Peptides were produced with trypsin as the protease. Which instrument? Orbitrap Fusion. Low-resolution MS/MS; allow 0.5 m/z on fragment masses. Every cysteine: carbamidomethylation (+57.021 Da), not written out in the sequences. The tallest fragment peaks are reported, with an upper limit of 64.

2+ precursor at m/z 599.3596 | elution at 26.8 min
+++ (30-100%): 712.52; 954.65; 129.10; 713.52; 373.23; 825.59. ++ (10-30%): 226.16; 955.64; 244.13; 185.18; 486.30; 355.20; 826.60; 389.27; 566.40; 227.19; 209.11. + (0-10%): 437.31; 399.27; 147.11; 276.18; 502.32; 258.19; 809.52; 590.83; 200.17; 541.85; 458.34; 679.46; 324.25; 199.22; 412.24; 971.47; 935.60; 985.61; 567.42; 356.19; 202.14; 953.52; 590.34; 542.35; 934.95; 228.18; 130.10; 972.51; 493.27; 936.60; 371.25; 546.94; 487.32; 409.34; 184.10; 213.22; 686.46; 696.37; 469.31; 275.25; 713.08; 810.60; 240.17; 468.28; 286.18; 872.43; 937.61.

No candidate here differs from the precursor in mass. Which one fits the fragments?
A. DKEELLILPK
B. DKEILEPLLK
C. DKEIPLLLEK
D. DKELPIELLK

C fits best.

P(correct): 0.99
Fragment ions: {"y1-H2O": 129.10, "y1": 147.11, "b2-H2O": 226.16, "b2": 244.13, "y2-H2O": 258.19, "y2": 276.18, "b3-H2O": 355.20, "y3-H2O": 371.25, "b3": 373.23, "y3": 389.27, "a4": 458.34, "b4-H2O": 468.28, "b4-NH3": 469.31, "b4": 486.30, "b4 iso1": 487.32, "y4": 502.32, "y9^2": 541.85, "b5-NH3": 566.40, "precursor-H2O^2": 590.34, "b6-NH3": 679.46, "b6": 696.37, "y6": 712.52, "b7": 809.52, "b7 iso1": 810.60, "y7": 825.59, "y7 iso1": 826.60, "y8": 954.65, "y8 iso1": 955.64}